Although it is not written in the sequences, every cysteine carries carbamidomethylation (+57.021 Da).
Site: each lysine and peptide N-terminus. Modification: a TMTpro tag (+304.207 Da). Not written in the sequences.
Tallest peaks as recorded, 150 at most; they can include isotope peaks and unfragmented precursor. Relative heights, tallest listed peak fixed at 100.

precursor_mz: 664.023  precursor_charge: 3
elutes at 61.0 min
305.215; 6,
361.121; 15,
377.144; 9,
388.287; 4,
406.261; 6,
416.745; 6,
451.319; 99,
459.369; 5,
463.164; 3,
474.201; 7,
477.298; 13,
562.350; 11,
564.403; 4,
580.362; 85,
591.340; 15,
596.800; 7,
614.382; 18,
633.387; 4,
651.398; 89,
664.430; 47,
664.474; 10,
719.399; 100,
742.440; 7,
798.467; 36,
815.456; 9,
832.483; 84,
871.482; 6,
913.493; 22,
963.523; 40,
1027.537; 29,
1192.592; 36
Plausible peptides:
1. TANQLMNDFAEK, probability 0.99
PTMs: only the fixed ones
Chemical formula: C74[13C]14H142N18[15N]4O27S
Protein match: DNA repair protein RAD50 (RAD50, Q92878)
Species: Homo sapiens
Ion assignments:
451.319 y1
580.362 y2
651.398 y3
798.467 y4
913.493 y5
1027.537 y6
406.261 b1
477.298 b2
591.340 b3
719.399 b4
832.483 b5
963.523 b6
1192.592 b8
562.350 y2-H2O
633.387 y3-H2O
815.456 b5-NH3
377.144 int NDF
474.201 int LMND
305.215 intact tag

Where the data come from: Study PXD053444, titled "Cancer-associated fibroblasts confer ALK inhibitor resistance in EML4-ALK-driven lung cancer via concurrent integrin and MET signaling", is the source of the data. Sampled organism(s): Homo sapiens. The sample: run type: fraction series; extract: whole proteome (no phospho-enrichment); tmt channels: vehicle (DMSO) or ALK inhibitor (AL1), monoculture or coculture with fibroblasts, 4 replicates each; fraction: 14. Protease: trypsin. The instrument in this experiment was Q Exactive.